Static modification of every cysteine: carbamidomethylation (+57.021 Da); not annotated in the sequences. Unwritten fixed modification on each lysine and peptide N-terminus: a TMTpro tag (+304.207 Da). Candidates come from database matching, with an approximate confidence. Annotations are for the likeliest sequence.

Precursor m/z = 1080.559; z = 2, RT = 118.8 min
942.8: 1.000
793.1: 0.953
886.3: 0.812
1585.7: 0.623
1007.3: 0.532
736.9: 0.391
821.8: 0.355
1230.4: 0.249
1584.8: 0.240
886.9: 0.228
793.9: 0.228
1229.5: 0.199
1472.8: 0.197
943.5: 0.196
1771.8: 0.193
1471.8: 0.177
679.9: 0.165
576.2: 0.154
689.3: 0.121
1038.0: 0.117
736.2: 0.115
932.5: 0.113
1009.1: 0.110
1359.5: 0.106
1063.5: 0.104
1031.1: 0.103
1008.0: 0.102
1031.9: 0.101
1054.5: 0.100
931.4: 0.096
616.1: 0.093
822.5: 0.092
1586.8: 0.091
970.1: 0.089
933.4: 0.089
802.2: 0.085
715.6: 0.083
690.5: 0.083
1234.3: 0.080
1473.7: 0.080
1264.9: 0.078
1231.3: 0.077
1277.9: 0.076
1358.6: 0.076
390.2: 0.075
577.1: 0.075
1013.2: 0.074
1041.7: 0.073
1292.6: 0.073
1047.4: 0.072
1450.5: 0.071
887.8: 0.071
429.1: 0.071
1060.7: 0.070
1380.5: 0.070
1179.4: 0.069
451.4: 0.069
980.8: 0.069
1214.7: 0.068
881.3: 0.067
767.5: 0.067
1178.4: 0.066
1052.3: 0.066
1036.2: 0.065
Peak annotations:
390.2 y3
576.2 y5
689.3 y6
931.4 y8
1292.6 y11
767.5 b3
1229.5 b7
1358.6 b8
1471.8 b9
1584.8 b10
577.1 y5 13C
1472.8 b9 13C
Sequence: WYITDFVELLGELEE
Confidence: 0.90
Molecular formula: C96[13C]7H151N17[15N]2O31; Bonds covered: 7 of 14; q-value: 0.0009

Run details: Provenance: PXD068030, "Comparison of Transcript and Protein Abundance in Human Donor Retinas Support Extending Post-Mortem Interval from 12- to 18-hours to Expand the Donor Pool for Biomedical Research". Material from Homo sapiens was analysed. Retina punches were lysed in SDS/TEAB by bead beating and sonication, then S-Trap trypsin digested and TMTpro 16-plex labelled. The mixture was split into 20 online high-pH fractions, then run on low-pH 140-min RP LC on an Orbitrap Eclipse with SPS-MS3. Experimental condition: material: retina (macular punch inferior to fovea); mixed in multiplex: post-mortem interval 12 h and 18 h, 7 donors; fraction: high pH fraction 30% acetonitrile. The proteins underwent trypsin digestion. Fragmentation: CID; instrument: Orbitrap Eclipse. Fragments were measured at unit resolution, so match them within 0.5 m/z.